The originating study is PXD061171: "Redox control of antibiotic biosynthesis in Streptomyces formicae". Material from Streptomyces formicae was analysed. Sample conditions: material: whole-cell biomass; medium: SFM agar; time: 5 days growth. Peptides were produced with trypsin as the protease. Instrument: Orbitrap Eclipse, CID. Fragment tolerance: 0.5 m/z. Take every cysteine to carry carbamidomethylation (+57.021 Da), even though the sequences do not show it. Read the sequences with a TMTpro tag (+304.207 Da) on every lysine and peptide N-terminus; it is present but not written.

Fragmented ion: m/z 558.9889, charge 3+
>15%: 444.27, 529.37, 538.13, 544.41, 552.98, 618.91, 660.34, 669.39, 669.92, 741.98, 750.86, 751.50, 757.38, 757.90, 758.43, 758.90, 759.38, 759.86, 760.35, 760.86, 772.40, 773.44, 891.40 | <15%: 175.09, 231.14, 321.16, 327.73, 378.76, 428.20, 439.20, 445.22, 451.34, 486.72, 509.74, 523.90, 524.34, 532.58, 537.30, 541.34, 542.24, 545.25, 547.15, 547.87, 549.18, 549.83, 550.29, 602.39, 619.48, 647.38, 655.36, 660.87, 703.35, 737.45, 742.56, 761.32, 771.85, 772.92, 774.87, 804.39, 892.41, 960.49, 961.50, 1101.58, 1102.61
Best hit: RLPLSTTYTYR
Estimated confidence: 99%
Precursor mass error: +1.4 ppm; Protein: Alkaline serine exoprotease A (KY5_0516c, A0A291Q224); Location: 149-159; Precursor neutral mass: 1673.945 Da
Peak annotations: 175.09 y1; 439.20 y3; 602.39 y4; 703.35 y5; 804.39 y6; 891.40 y7; 1101.58 y9; 231.14 b1 2+; 486.72 b6 2+; 537.30 b7 2+; 618.91 b8 2+; 669.39 b9 2+; 750.86 b10 2+; 321.16 y2-NH3; 660.34 b9-H2O 2+; 741.98 b10-H2O 2+; 552.98 p-H2O 3+; 892.41 y7 iso1; 1102.61 y9 iso1